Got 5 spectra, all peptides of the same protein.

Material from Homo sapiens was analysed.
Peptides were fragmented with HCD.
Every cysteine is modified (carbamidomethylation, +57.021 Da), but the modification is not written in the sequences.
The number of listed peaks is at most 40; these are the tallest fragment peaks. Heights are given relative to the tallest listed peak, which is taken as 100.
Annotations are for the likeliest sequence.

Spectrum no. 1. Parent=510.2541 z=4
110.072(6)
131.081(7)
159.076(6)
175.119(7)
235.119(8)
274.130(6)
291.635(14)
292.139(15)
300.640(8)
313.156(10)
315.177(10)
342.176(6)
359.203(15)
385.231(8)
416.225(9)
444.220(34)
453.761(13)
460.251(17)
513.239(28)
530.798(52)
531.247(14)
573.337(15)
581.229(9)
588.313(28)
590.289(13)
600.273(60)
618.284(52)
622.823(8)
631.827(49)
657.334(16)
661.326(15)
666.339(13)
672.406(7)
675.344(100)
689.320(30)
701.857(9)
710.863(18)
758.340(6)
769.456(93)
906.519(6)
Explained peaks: 110.07 [immonium H], 131.08 [internal-AS-28], 159.08 [internal-AS], 175.12 [y1], 235.12 [internal-PH], 292.14 [internal-GPH], 300.64 [b6-18^2+], 315.18 [b3], 342.18 [y3-17], 359.20 [y3], 385.23 [y7^2+], 416.23 [a4], 444.22 [b4], 453.76 [y8^2+], 460.25 [y4], 513.24 [b5-18], 530.80 [y10^2+], 531.25 [b5], 573.34 [y5], 588.31 [y11^2+], 590.29 [a6], 600.27 [b6-18], 618.28 [b6], 622.82 [y12-18^2+], 631.83 [y12^2+], 661.33 [a7], 666.34 [y13-18^2+], 672.41 [y6], 675.34 [y13^2+], 689.32 [b7], 701.86 [y14-18^2+], 710.86 [y14^2+], 758.34 [b8-18], 769.46 [y7], 906.52 [y8]
Proposed peptide: RASESSASSDGPHPVITPSR
Estimated confidence: very strong, 99%
Lower-ranked matches: n/a

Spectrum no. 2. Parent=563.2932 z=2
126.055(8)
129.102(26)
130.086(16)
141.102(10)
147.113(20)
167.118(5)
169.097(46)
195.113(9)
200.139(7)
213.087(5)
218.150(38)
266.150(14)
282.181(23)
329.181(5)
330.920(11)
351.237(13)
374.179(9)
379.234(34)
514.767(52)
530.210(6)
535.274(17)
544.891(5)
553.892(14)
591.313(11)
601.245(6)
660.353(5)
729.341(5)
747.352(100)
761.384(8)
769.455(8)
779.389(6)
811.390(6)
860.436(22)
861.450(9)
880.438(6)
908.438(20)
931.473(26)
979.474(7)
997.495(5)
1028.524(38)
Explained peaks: 129.10 [y1-18], 130.09 [y1-17], 141.10 [internal-PA-28], 147.11 [y1], 167.12 [a2], 169.10 [internal-PA], 195.11 [b2], 200.14 [y2-18], 213.09 [internal-PD], 218.15 [y2], 266.15 [b3], 282.18 [internal-PAL], 329.18 [y3-18], 351.24 [a4], 374.18 [y7^2+], 379.23 [b4], 514.77 [y10^2+], 530.21 [internal-PDSTE], 535.27 [y5], 591.31 [b6], 601.25 [internal-PDSTEA], 729.34 [y7-18], 747.35 [y7], 761.38 [b8-18], 779.39 [b8], 860.44 [y8], 880.44 [a9], 908.44 [b9], 931.47 [y9], 979.47 [b10], 1028.52 [y10]
Proposed peptide: PPALPDSTEAK
Estimated confidence: very strong, 99%
Lower-ranked matches: n/a

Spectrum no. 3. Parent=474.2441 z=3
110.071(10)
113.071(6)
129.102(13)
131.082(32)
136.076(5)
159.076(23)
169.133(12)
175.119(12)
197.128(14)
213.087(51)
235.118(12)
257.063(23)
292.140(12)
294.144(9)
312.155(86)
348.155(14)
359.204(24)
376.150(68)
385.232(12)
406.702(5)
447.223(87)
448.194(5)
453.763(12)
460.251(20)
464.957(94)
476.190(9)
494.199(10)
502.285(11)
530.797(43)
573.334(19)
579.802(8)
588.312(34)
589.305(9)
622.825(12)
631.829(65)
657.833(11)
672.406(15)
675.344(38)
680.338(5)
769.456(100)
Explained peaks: 110.07 [immonium H], 131.08 [a2], 159.08 [b2], 169.13 [internal-PV-28], 175.12 [y1], 197.13 [internal-PV], 235.12 [internal-PH], 292.14 [internal-GPH], 359.20 [y3], 385.23 [y7^2+], 453.76 [y8^2+], 460.25 [y4], 502.29 [y9^2+], 530.80 [y10^2+], 573.33 [y5], 579.80 [y11-17^2+], 588.31 [y11^2+], 622.83 [y12-18^2+], 631.83 [y12^2+], 672.41 [y6], 675.34 [y13^2+], 769.46 [y7]
Proposed peptide: ASSDGPHPVITPSR
Estimated confidence: very strong, 99%
Lower-ranked matches: n/a

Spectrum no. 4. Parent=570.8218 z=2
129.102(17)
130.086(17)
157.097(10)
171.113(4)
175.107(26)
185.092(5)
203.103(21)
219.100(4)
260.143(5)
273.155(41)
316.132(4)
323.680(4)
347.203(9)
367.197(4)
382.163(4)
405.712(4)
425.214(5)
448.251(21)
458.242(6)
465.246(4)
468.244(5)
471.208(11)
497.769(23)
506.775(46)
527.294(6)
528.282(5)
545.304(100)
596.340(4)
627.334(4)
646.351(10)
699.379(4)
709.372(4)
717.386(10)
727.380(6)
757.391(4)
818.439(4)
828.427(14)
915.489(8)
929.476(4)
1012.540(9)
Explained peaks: 175.11 [internal-TT-28], 185.09 [internal-TT-18], 203.10 [internal-TT], 273.16 [y5^2+], 323.68 [y6^2+], 347.20 [y3], 367.20 [internal-PPTA], 448.25 [y4], 468.24 [internal-PPTAT], 497.77 [y10-18^2+], 506.78 [y10^2+], 527.29 [y5-18], 528.28 [y5-17], 545.30 [y5], 596.34 [b6], 646.35 [y6], 699.38 [y7-18], 717.39 [y7], 818.44 [y8], 915.49 [y9], 1012.54 [y10]
Proposed peptide: KPPTATPTTAR
Estimated confidence: very strong, 99%
Lower-ranked matches: n/a

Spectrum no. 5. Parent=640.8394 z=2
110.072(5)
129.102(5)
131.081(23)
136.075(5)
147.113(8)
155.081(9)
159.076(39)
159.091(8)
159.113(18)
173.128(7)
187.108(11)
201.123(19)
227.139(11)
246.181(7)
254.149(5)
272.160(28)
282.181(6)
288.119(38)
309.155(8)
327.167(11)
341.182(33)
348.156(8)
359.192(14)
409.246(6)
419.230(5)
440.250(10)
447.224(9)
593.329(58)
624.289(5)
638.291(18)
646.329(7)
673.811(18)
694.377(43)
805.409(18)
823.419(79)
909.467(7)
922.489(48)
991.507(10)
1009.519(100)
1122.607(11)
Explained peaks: 129.10 [y1-18], 131.08 [a2], 136.08 [immonium Y], 147.11 [y1], 159.08 [b2], 159.11 [internal-SV-28], 173.13 [internal-LS-28], 187.11 [internal-SV], 201.12 [internal-LS], 246.18 [y2], 254.15 [b3-18], 272.16 [b3], 341.18 [b4-18], 348.16 [internal-PSY], 359.19 [b4], 409.25 [y3], 440.25 [b5-18], 447.22 [internal-PSYV], 593.33 [y5], 694.38 [y6], 805.41 [y7-18], 823.42 [y7], 922.49 [y8], 991.51 [y9-18], 1009.52 [y9], 1122.61 [y10]
Proposed peptide: SALSVETPSYVK
Estimated confidence: very strong, 99%
Lower-ranked matches: n/a

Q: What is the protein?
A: Mucin-20 (MUC20, Q8N307).

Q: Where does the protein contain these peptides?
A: RASESSASSDGPHPVITPSR (191-210), ASSDGPHPVITPSR (197-210), PPALPDSTEAK (458-468), SALSVETPSYVK (534-545), KPPTATPTTAR (637-647).

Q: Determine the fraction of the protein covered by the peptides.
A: Sequence coverage is 8% (54 of 709 residues).